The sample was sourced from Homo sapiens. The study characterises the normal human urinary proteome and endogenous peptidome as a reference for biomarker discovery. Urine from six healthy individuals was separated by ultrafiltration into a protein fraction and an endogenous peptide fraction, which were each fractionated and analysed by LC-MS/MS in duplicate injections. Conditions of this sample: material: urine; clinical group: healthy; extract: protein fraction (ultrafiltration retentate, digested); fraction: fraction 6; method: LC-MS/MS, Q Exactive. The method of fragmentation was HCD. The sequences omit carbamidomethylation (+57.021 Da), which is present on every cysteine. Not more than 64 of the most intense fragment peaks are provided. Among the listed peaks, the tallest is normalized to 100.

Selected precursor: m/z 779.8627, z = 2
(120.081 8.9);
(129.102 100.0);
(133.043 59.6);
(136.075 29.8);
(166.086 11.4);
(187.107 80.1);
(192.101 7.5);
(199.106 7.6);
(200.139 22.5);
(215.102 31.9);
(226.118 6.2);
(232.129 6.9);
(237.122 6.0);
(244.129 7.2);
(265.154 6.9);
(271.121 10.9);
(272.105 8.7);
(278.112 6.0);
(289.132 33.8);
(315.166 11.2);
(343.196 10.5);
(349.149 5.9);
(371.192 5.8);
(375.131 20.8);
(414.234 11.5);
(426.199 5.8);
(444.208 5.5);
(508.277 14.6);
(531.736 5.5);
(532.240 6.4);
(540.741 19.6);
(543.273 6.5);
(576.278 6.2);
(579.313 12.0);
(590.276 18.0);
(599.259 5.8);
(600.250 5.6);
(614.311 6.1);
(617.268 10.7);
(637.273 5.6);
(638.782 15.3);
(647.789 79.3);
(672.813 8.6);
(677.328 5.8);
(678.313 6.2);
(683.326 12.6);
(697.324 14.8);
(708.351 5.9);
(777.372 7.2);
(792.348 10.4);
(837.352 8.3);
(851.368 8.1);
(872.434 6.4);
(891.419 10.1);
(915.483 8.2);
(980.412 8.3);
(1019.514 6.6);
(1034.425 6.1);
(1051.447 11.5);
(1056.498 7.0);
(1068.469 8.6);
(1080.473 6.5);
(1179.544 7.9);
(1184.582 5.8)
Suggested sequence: DVCKNYAEAKDVF
Conf.: 99%
Runners-up: n/a
Molecular formula: C68H103N17O23S | Mass error: -1.6 ppm | Intensity explained: 65% | Bonds covered: 10 of 12 | Protein match: Albumin (ALB, P02768) | Taxon: Homo sapiens | Order not shown by the fragments: D1-V2, Y6-A7
Marked peaks: immonium F (120.081); immonium C(cam) (133.043); immonium Y (136.075); y(1) (166.086); a(2) (187.107); int(AK) (200.139); b(2) (215.102); int(KD) (244.129); y(2) (265.154); int(NY) (278.112); int(CK) (289.132); int(AKD) (315.166); int(KDV) (343.196); int(NYA) (349.149); b(3) (375.131); int(AKDV) (414.234); int(EAKD) (444.208); y(4) (508.277); y(5) (579.313); b(10) 2+ (590.276); b(5)-H2O (599.259); b(5) (617.268); b(11)-H2O 2+ (638.782); b(11) 2+ (647.789); y(11) 2+ (672.813); b(12) 2+ (697.324); y(6) (708.351); b(7) (851.368); b(8) (980.412); b(9)-NH3 (1034.425); b(9) (1051.447); y(9) (1056.498); b(10) (1179.544); y(10) (1184.582)